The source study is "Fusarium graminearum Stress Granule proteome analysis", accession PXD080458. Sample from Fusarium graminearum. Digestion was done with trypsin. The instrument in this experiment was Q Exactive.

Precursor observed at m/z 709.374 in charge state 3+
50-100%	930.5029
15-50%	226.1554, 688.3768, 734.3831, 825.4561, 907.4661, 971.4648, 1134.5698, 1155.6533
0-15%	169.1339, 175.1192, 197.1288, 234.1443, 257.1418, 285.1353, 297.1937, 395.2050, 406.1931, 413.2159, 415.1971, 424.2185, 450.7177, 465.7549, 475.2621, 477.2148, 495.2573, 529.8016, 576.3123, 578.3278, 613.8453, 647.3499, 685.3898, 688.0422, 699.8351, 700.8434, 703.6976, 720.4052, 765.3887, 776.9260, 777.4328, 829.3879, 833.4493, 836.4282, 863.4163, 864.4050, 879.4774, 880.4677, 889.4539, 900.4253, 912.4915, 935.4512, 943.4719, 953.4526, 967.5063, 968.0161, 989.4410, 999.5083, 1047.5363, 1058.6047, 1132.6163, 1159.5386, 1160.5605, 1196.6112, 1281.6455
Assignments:
- y1, 175.1192
- y5, 475.2621
- y6, 576.3123
- y7, 647.3499
- y8, 734.3831
- y9, 833.4493
- y10, 930.5029
- y10^2, 465.7549
- y11, 1058.6047
- y11^2, 529.8016
- y12, 1155.6533
- y12^2, 578.3278
- y13^2, 613.8453
- y17^2, 776.9260
- y18^2, 825.4561
- y22^2, 999.5083
- b5, 477.2148
- b9, 829.3879
- b9^2, 415.1971
- b10, 900.4253
- b10^2, 450.7177
- b11, 971.4648
- b13, 1196.6112
- y10-18, 912.4915
- b5-64, 413.2159
- b9-64, 765.3887
- b9-18^2, 406.1931
- b10-64, 836.4282
- b11-64, 907.4661
- b11-18, 953.4526
- b13-64, 1132.6163
- b22-18^2, 967.5063
- a11, 943.4719
- p-64^3, 688.0422
- p-17^3, 703.6976
- internal PV-28, 169.1339
- internal PV, 197.1288
- internal PK, 226.1554
- internal APK, 297.1937
- internal PPSAA, 424.2185
- internal PPSAAA, 495.2573
- p-64^3+i, 688.3768
- y17^2+i, 777.4328
- b22-18^2+i, 968.0161
Likeliest peptide: KGGSM[Oxidation]PPSAAAPKPVSATTGAAR
Confidence: 0.99
Theoretical neutral mass: 2125.0950 Da
Intensity explained: 82%
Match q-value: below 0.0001
Taxon: Gibberella zeae
Neutral mass: 2125.100 Da
Residues whose order the peaks leave open: G2-M5, P7-A9, T19-A22